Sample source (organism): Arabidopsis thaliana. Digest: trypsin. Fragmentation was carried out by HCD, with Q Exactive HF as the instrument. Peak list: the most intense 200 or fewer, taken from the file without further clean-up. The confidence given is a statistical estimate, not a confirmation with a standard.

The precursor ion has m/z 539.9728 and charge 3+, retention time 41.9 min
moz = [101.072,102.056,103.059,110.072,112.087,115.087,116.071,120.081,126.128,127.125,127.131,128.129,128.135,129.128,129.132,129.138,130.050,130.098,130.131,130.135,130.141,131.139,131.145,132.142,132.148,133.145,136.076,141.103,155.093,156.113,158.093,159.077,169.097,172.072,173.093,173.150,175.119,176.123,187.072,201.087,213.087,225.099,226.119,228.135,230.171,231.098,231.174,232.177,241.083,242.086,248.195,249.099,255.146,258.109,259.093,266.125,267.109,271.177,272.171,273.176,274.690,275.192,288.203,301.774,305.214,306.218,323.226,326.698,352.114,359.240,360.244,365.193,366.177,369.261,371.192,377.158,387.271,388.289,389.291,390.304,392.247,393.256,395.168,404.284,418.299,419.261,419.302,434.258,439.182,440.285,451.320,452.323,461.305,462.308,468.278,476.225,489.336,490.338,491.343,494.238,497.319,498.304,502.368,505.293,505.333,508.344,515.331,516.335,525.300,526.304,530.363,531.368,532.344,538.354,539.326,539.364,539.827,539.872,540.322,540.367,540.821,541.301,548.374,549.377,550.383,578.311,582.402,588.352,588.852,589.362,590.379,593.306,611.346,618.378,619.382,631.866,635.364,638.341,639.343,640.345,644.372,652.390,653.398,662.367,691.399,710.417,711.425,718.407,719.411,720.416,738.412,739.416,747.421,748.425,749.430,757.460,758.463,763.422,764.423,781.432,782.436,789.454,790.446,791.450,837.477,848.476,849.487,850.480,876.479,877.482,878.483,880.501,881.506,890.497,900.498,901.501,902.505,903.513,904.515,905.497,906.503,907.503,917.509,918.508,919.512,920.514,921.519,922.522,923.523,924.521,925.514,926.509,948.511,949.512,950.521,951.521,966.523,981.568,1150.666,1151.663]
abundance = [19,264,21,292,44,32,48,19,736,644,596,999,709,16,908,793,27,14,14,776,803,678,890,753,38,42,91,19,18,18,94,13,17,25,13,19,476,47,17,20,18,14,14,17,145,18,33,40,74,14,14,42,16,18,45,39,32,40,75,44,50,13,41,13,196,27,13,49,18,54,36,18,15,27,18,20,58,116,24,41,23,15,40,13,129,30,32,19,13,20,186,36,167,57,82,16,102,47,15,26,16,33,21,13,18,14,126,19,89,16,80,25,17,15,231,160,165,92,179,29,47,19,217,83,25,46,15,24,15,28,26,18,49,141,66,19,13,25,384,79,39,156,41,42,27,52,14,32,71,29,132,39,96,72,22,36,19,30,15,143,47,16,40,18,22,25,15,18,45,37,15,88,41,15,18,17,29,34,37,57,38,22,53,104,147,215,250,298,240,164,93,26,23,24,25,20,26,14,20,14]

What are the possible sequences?
1. (+304.21)-YGNVVEHQVIR (99%)

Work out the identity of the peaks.
128.129: reporter, 129.132: reporter, 131.145: reporter, 130.141: reporter, 129.138: reporter, 130.135: reporter, 132.142: reporter, 126.128: reporter, 128.135: reporter, 131.139: reporter, 127.125: reporter, 127.131: reporter, 175.119: y1, 639.343: b3, 110.072: Imm-H, 102.056: Imm-E, 305.214: cleaved tag, 652.390: y5, 781.432: y6, 738.412: b4, 515.331: y4, 158.093: y1-NH3, 136.076: Imm-Y, 525.300: b2, 880.501: y7, 468.278: b1, 640.345: b3 isotope, 387.271: y3, 710.417: a4, 611.346: a3, 326.698: y5 2+, 782.436: y6 isotope, 176.123: y1 isotope, 112.087: Imm-R-NH3, 133.145: reporter, 288.203: y2, 653.398: y5 isotope, 881.506: y7 isotope, 271.177: y2-NH3, 395.168: int(EHQ), 739.416: b4 isotope, 132.148: reporter, 498.304: y4-NH3, 763.422: y6-H2O, 369.261: y3-H2O, 306.218: cleaved tag isotope, 494.238: int(VEHQ), 966.523: b6, 950.521: b6-H2O 2nd isotope, 949.512: b6-H2O isotope, 948.511: b6-H2O, 837.477: b5, 103.059: Imm-E isotope, 440.285: a1, 377.158: int(EHQ-H2O), 951.521: b6-H2O 3rd isotope, 516.335: y4 isotope, 101.072: Imm-Q, 365.193: int(HQV), 129.128: reporter, 497.319: y4-H2O, 526.304: b2 isotope, 764.423: y6-H2O isotope, 366.177: int(VEH), 711.425: a4 isotope, 130.131: reporter, 635.364: y5-NH3

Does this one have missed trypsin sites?
Count: 0.

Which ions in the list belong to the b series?
b1, b2, b3, b4, b5 and b6.

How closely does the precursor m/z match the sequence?
Error +0.4 ppm vs. calculated m/z 539.9726.

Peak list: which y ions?
y1, y2, y3, y4, y5, y6 and y7.